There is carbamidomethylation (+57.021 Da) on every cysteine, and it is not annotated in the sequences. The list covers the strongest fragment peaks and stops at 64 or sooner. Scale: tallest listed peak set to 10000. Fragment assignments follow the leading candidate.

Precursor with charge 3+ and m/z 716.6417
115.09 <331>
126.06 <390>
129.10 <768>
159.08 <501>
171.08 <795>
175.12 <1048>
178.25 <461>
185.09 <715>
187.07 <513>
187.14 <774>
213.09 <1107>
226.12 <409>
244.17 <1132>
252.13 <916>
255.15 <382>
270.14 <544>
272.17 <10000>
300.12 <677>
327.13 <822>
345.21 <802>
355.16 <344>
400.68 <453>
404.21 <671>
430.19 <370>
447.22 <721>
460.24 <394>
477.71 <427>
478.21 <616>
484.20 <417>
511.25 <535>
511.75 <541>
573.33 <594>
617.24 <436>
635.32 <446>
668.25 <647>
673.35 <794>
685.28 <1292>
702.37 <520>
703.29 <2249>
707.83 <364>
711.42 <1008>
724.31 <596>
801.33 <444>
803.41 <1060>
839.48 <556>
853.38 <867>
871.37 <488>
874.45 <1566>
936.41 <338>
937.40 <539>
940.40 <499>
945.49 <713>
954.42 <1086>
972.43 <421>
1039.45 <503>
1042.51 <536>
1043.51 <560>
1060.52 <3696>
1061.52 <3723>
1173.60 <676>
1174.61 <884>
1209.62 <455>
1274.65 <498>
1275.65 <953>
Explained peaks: 175.12 -> y1; 272.17 -> y2; 635.32 -> y5; 853.38 -> y7; 1039.45 -> y9; 213.09 -> b2; 327.13 -> b3; 724.31 -> b6; 255.15 -> y2-NH3; 185.09 -> a2
Match: PDNPYHQQEGESMTFDPR (confidence 0.90)
Mods: none; Molecular formula: C91H130N26O33S; Error: +0.9 ppm; Backbone bonds with an ion: 8 of 17; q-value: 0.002; Organism: Homo sapiens; Specificity: one end was not made by the enzyme

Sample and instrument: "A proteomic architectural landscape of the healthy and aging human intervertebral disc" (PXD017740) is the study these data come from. In terms of species, the sample is from Homo sapiens. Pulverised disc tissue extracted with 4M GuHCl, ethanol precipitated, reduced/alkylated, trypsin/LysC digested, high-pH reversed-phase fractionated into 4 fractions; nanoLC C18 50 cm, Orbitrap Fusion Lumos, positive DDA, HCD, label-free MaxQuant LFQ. Experimental condition: material: intervertebral disc; extract: 4M guanidine hydrochloride extract, tryptic peptides; fraction: high pH reversed-phase fraction 2. Enzymatic digestion was performed using trypsin. Measured on Orbitrap Fusion Lumos (HCD).